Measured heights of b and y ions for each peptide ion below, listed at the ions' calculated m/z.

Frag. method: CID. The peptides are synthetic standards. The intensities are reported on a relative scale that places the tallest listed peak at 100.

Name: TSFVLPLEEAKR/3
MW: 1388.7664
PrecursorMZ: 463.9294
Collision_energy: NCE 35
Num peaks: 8
189.087 8 b2+
336.155 2 b3+
421.740 7 y7++
435.224 2 b4+
478.282 16 y8++
527.816 18 y9++
601.351 100 y10++
645.361 7 b6+

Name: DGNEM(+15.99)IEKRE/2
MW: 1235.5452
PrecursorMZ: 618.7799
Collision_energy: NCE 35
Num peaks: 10
304.162 11 y2+
416.141 6 b4+
432.257 39 y3+
475.734 6 y7++
532.756 6 y8++
545.253 22 b9++
561.299 100 y4+
674.383 11 y5+
805.303 11 b7+
821.419 8 y6+

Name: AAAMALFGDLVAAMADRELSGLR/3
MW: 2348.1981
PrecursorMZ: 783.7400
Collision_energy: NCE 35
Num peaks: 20
345.224 2 y3+
416.196 6 b5+
529.280 11 b6+
545.341 3 y5+
574.298 1 y10++
609.817 3 y11++
645.335 4 y12++
676.349 13 b7+
694.869 3 y13++
733.370 2 b8+
751.411 3 y14++
808.925 12 y15++
837.436 84 y16++
838.418 13 b17++
910.970 100 y17++
961.481 1 b10+
967.512 74 y18++
1002.998 66 b20++
1068.551 20 y20++
1104.069 13 y21++

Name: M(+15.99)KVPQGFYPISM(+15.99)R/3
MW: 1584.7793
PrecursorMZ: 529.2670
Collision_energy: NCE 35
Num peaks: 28
175.119 2 y1+
261.639 3 y4++
276.138 1 b2+
300.662 1 b5++
310.165 43 y5++
329.173 1 b6++
375.206 4 b3+
391.697 13 y6++
402.707 24 b7++
409.186 7 y3+
465.231 5 y7++
472.259 2 b4+
484.239 100 b8++
493.742 4 y8++
522.270 4 y4+
589.307 4 b10++
600.317 4 b5+
606.298 4 y10++
619.323 82 y5+
632.823 2 b11++
655.832 2 y11++
657.339 5 b6+
706.341 2 b12++
719.879 2 y12++
782.387 15 y6+
804.407 10 b7+
929.455 1 y7+
967.471 15 b8+

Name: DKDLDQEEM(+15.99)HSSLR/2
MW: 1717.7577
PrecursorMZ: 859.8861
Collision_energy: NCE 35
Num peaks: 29
288.203 3 y2+
359.156 5 b3+
375.235 12 y3+
438.206 3 y7++
462.267 22 y4+
472.240 12 b4+
566.756 9 y9++
587.267 47 b5+
599.326 31 y5+
624.270 3 y10++
672.772 7 b11++
680.812 26 y11++
715.326 7 b6+
738.325 36 y12++
746.361 17 y6+
772.830 9 b13++
802.373 100 y13++
844.368 17 b7+
875.404 10 y7+
973.411 7 b8+
1004.447 17 y8+
1120.446 5 b9+
1132.505 60 y9+
1247.532 17 y10+
1257.505 10 b10+
1344.537 3 b11+
1360.616 10 y11+
1475.643 3 y12+
1544.653 7 b13+

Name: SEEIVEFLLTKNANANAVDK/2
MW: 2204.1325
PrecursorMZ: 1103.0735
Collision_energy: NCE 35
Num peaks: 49
346.124 10 b3+
361.208 3 y3+
432.245 12 y4+
459.209 11 b4+
522.775 5 y10++
546.288 14 y5+
558.277 11 b5+
573.299 5 y11++
617.325 20 y6+
629.841 3 y12++
645.353 5 b11++
686.383 6 y13++
687.320 18 b6+
702.374 6 b12++
731.368 35 y7+
737.893 6 b13++
759.917 3 y14++
802.405 26 y8+
824.439 10 y15++
830.433 20 b15++
834.388 29 b7+
873.973 28 y16++
887.455 8 b16++
916.448 100 y9+
922.973 22 b17++
930.515 22 y17++
947.472 48 b8+
972.507 19 b18++
995.036 32 y18++
1030.021 10 b19++
1044.543 66 y10+
1059.557 19 y19++
1060.556 33 b9+
1145.591 96 y11+
1161.604 22 b10+
1258.675 74 y12+
1289.699 6 b11+
1371.759 42 y13+
1403.742 17 b12+
1474.779 18 b13+
1518.828 41 y14+
1588.822 13 b14+
1647.870 20 y15+
1659.859 11 b15+
1746.938 6 y16+
1773.902 9 b16+
1844.939 10 b17+
1860.023 2 y17+
1944.007 6 b18+

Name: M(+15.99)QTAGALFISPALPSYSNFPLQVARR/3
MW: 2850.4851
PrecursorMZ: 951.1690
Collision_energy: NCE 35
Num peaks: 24
377.149 4 b3+
448.186 2 b4+
505.208 1 b5+
576.245 3 b6+
675.867 1 y11++
689.329 7 b7+
767.910 25 y13++
824.452 5 y14++
836.397 8 b8+
839.521 2 y7+
859.970 4 y15++
908.497 51 y16++
986.589 1 y8+
1008.555 77 y18++
1036.513 8 b10+
1082.089 100 y19++
1138.631 54 y20++
1174.150 15 y21++
1202.660 62 y22++
1204.603 3 b12+
1238.179 49 y23++
1288.703 37 y24++
1317.687 4 b13+
1352.732 2 y25++

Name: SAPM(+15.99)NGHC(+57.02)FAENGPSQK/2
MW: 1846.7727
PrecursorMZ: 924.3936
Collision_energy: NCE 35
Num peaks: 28
459.256 3 y4+
509.697 2 b9++
516.278 6 y5+
517.208 4 b5+
574.229 1 b6+
609.737 2 b11++
630.321 12 y6+
666.758 1 b12++
695.269 18 b13++
711.288 5 b7+
759.363 10 y7+
796.833 5 y14++
830.400 11 y8+
845.359 100 y15++
851.341 14 b16++
871.319 6 b8+
880.878 4 y16++
977.469 8 y9+
1018.387 4 b9+
1089.424 6 b10+
1137.499 18 y10+
1218.467 11 b11+
1274.558 7 y11+
1331.580 5 y12+
1332.510 11 b12+
1389.531 5 b13+
1445.623 2 y13+
1573.616 1 b15+

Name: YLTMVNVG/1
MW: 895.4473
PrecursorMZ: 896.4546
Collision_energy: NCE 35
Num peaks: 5
519.260 1 y5+
608.311 15 b5+
620.307 3 y6+
722.354 15 b6+
821.423 100 b7+